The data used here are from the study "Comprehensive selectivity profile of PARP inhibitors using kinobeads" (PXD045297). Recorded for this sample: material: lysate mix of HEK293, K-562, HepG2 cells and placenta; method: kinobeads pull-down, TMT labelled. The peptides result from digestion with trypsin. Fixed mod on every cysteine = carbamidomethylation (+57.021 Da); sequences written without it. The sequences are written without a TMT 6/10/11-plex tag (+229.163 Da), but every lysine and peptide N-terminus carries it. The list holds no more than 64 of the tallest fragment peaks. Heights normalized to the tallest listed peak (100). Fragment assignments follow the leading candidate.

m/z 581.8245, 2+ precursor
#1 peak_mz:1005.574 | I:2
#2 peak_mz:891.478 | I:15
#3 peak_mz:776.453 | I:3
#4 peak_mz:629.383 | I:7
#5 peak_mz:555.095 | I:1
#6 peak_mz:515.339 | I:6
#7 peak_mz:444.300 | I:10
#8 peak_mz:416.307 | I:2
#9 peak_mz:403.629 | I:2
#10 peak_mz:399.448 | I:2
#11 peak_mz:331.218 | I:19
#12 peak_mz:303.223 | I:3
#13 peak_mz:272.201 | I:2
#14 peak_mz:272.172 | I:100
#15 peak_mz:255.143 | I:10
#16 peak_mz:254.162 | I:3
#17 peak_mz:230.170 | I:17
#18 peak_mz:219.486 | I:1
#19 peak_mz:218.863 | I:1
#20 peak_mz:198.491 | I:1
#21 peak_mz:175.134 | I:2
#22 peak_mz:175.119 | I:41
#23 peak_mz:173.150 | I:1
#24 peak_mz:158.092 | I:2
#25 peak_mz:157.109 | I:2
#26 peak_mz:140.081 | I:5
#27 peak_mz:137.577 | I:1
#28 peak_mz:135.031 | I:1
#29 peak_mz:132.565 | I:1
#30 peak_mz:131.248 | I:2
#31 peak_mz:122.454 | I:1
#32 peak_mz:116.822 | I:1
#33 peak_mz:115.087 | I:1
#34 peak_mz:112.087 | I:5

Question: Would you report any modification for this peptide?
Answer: No, none.

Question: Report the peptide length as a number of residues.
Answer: It contains 8 residues.

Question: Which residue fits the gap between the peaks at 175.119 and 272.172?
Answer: Gap: 97.053 | Match: proline (P) | Residue mass: 97.053

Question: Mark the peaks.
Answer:
175.119 y1+
272.172 y2+
331.218 b1+
444.300 b2+
515.339 b3+
629.383 b4+
776.453 b5+
891.478 b6+
157.109 y1-H2O+
158.092 y1-NH3+
254.162 y2-H2O+
255.143 y2-NH3+
303.223 a1+
416.307 a2+
112.087 imm R-NH3
230.170 whole tag

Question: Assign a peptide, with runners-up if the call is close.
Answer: {"TIANFDPR": 0.99}

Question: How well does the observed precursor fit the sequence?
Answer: Compared with the calculated m/z (581.8245), the error amounts to -0.1 ppm.

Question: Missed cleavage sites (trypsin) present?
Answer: Missed sites: 0.

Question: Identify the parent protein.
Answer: Ephrin type-A receptor 1 (EPHA1, P21709), residues 892 to 899.

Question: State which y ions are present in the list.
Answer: y1 and y2.